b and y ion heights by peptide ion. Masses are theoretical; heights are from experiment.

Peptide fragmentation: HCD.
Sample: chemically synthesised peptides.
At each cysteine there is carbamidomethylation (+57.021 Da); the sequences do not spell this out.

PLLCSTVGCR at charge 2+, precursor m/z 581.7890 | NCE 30
175.119=6% <y1>
211.144=73% <b2>
324.228=16% <b3>
392.171=12% <y3>
420.179=5% <y7++>
476.721=3% <y8++>
484.259=7% <b4>
491.239=8% <y4>
533.263=3% <y9++>
592.287=12% <y5>
679.319=37% <y6>
839.350=74% <y7>
952.434=100% <y8>
1065.518=24% <y9>

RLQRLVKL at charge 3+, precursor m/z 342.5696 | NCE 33
132.102=39% <y1>
260.197=9% <y2>
270.192=12% <b2>
277.680=100% <b4++>
334.222=31% <b5++>
383.756=34% <b6++>
398.251=11% <b3>
447.803=36% <b7++>
756.509=3% <y6>
766.505=3% <b6>

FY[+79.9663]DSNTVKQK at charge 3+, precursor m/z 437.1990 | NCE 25
147.113=24% <y1>
202.137=2% <y3++>
251.671=9% <y4++>
275.171=28% <y2>
302.195=17% <y5++>
359.216=5% <y6++>
391.105=38% <b2>
402.732=28% <y7++>
403.266=76% <y3>
460.246=69% <y8++>
502.335=45% <y4>
506.132=38% <b3>
518.213=1% <b8++>
581.761=100% <y9++>
593.164=21% <b4>
603.382=19% <y5>
707.207=21% <b5>
804.457=3% <y7>
808.255=16% <b6>
907.323=2% <b7>
1035.418=1% <b8>

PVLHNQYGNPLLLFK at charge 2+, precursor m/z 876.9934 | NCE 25
147.113=9% <y1>
197.128=11% <b2>
294.181=40% <y2>
310.213=9% <b3>
407.265=34% <y3>
447.271=33% <b4>
512.254=10% <b9++>
520.349=16% <y4>
560.780=17% <b10++>
561.314=20% <b5>
617.322=39% <b11++>
673.864=63% <b12++>
689.373=20% <b6>
722.391=100% <y12++>
730.406=26% <b13++>
778.933=85% <y13++>
803.941=11% <b14++>
828.467=14% <y14++>
844.529=2% <y7>
852.436=23% <b7>
901.551=27% <y8>
909.458=5% <b8>
1023.501=28% <b9>
1064.614=25% <y9>
1192.672=17% <y10>
1233.637=14% <b11>
1306.715=42% <y11>
1346.722=23% <b12>
1443.774=11% <y12>
1459.806=22% <b13>

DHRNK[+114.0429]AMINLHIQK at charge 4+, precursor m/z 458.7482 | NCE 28
147.113=100% <y1>
253.093=49% <b2>
263.161=40% <y4++>
275.171=31% <y2>
319.703=22% <y5++>
323.156=15% <b7+++>
383.191=32% <b5++>
388.255=52% <y3>
418.710=48% <b6++>
482.246=44% <b11+++>
484.230=75% <b7++>
498.787=27% <y8++>
519.940=35% <b12+++>
525.314=80% <y4>
527.300=53% <y12+++>
534.305=21% <y9++>
540.772=61% <b8++>
562.627=46% <b13+++>
597.793=70% <b9++>
654.336=87% <b10++>
722.865=34% <b11++>
752.441=33% <y6>

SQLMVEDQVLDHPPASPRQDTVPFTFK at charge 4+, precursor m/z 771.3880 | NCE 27
147.113=12% <y1>
216.098=100% <b2>
294.181=8% <y2>
329.182=43% <b3>
395.229=5% <y3>
460.222=8% <b4>
563.298=2% <y15+++>
639.350=12% <y5>
711.872=2% <y12++>
718.044=2% <y19+++>
760.731=10% <y20+++>
795.917=8% <y14++>
799.073=12% <y21+++>
839.466=2% <y7>
842.087=50% <y22+++>
844.444=45% <y15++>
875.110=67% <y23+++>
912.973=20% <y16++>
918.790=67% <y24+++>
956.485=65% <y25+++>
970.487=8% <y17++>
1027.029=15% <y18++>
1076.563=5% <y19++>
1140.592=5% <y20++>
1198.106=5% <y21++>
1262.627=5% <y22++>